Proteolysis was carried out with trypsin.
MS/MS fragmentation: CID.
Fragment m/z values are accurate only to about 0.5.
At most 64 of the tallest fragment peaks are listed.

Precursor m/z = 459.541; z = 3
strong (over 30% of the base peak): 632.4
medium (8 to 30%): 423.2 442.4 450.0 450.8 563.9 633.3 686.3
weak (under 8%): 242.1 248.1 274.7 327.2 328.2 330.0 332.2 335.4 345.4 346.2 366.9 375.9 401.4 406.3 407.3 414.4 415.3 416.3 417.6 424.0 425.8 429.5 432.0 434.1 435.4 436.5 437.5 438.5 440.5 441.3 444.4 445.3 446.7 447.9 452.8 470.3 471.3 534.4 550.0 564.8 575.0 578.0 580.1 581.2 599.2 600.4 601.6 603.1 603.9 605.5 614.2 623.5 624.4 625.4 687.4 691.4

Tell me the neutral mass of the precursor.
Using (m/z − 1.00728) × 3, the mass is 1375.601 Da.

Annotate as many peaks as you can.
470.3 = y3 | 599.2 = y4 | 686.3 = y5 | 632.4 = y10^2 | 327.2 = b3 | 691.4 = b6 | 600.4 = y4 13C | 687.4 = y5 13C

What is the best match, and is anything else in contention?
IGRFGC[Carbamidomethyl]SEC[Carbamidomethyl]YK [secure, 99%]